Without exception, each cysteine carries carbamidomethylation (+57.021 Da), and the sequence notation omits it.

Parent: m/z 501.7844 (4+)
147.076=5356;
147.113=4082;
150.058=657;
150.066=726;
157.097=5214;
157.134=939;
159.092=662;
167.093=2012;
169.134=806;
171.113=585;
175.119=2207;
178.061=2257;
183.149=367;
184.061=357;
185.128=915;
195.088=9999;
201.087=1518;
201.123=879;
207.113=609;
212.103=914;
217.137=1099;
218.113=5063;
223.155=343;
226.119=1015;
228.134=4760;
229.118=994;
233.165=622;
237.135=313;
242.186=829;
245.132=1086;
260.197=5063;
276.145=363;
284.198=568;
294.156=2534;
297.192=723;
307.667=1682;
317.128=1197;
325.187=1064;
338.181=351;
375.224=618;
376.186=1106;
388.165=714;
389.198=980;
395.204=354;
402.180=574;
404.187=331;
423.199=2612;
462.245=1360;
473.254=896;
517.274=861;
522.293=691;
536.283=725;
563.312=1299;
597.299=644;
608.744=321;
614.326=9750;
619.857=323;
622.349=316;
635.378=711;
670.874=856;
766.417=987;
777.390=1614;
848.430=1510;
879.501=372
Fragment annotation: {"y1 +K": 147.11, "y2 +L": 260.20, "y3 +D": 375.22, "y4 +F": 522.29, "y5 +L": 635.38, "y6 +M": 766.42, "y7 +I": 879.50, "y11²⁺": 622.35, "y12²⁺ +P": 670.87, "b2 +GH": 195.09, "b3 +V": 294.16, "b4 +E": 423.20, "b4²⁺": 212.10, "b5 +L": 536.28, "b11²⁺": 563.31, "b12²⁺ +I": 619.86, "y2-H2O": 242.19, "b3-H2O": 276.15, "a2": 167.09, "a4": 395.20, "internal-GGL": 228.13, "internal-PGGL": 325.19, "internal-LFD": 376.19, "internal-PGGLH": 462.25}
Possible sequences:
  GHVELKPGGLHIMLFDLK	99%
Modified residues: none
Elemental formula: C93H150N24O23S
Theoretical neutral mass: 2003.1026 Da
Mass error: +2.9 ppm
Explained intensity: 43%
Bond coverage: 13 of 17
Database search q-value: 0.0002

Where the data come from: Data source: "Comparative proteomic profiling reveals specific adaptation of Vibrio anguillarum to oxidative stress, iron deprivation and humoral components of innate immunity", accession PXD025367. The sample was obtained from Vibrio anguillarum. Digestion protease: trypsin. Fragment spectra were generated by HCD and measured on Q Exactive.